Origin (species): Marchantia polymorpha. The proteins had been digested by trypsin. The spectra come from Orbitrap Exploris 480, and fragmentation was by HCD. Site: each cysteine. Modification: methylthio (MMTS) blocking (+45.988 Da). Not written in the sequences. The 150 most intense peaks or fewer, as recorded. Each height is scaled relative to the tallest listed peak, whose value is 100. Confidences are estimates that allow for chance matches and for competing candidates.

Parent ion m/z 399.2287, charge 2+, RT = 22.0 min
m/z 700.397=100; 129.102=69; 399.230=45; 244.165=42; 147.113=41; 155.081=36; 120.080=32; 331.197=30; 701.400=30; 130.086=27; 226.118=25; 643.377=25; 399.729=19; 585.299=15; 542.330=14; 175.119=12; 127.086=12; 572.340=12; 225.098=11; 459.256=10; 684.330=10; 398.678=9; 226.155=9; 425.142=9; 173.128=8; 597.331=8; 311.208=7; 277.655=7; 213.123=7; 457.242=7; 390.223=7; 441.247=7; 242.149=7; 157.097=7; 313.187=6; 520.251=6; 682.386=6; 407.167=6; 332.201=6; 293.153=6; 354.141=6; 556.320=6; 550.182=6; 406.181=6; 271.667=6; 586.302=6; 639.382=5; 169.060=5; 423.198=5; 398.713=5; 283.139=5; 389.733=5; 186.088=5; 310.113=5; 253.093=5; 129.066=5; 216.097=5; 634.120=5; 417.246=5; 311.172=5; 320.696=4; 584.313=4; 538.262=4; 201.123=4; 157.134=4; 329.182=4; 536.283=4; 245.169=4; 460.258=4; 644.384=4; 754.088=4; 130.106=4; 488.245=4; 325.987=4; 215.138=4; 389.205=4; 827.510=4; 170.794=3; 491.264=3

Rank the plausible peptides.
1. PGAIQSPK (confidence 0.99)

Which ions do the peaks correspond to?
127.086 a2 | 129.066 internal GA | 129.102 y1-H2O | 130.086 y1-NH3 | 130.106 y1-H2O isotope | 147.113 y1 | 155.081 b2 | 216.097 internal QS | 226.118 b3 | 226.155 y2-H2O | 242.149 internal IQ | 244.165 y2 | 245.169 y2 isotope | 311.172 internal IQS-H2O | 313.187 y3-H2O | 329.182 internal IQS | 331.197 y3 | 332.201 y3 isotope | 390.223 parent-H2O^2 | 399.230 parent^2 | 399.729 parent^2 isotope | 441.247 y4-H2O | 459.256 y4 | 460.258 y4 isotope | 536.283 b6-H2O | 572.340 y5 | 643.377 y6 | 644.384 y6 isotope | 682.386 y7-H2O | 700.397 y7 | 701.400 y7 isotope